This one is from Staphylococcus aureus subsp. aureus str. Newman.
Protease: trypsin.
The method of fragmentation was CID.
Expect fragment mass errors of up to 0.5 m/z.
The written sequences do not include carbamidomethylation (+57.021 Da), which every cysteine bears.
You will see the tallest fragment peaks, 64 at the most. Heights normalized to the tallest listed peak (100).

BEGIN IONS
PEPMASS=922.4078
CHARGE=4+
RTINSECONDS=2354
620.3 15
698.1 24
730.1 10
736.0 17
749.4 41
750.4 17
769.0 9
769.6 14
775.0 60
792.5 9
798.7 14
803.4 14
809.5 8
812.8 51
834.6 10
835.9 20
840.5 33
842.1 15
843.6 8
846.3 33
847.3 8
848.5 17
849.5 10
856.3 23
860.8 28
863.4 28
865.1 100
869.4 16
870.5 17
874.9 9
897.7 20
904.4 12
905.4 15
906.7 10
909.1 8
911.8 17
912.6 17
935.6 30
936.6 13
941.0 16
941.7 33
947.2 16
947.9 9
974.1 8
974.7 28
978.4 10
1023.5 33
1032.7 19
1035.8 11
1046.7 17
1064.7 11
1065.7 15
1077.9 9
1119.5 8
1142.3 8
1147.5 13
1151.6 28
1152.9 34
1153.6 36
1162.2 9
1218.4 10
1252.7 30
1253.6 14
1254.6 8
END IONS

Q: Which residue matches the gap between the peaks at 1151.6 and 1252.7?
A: The two peaks differ by 101.1; this matches threonine (T), residue mass 101.0.

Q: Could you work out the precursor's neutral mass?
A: The calculation (m/z − 1.00728) × 4 returns 3685.602 Da.

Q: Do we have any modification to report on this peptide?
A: None.

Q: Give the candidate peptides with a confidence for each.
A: TEPQHHIGNQTESNHDEDHDITSESVESAESVK (99%)

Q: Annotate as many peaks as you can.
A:
620.3  y6
749.4  y7
848.5  y8
935.6  y9
1064.7  y10
1151.6  y11
1252.7  y12
1035.8  b18(2+)
775.0  b20(3+)
812.8  b21(3+)
846.3  b22(3+)
1023.5  b27(3+)
750.4  y7 isotope
849.5  y8 isotope
936.6  y9 isotope
1253.6  y12 isotope

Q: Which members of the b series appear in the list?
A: b18, b20, b21, b22 and b27.

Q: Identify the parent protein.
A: Lysostaphin resistance protein A (lyrA, A0A0H3KA40), residues 332 to 364.

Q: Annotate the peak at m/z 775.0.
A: The peak at m/z 775.0 is assigned to b20(3+), which represents the first 20 residues (TEPQHHIGNQTESNHDEDHD), charge 3+.

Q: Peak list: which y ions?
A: y6, y7, y8, y9, y10, y11 and y12.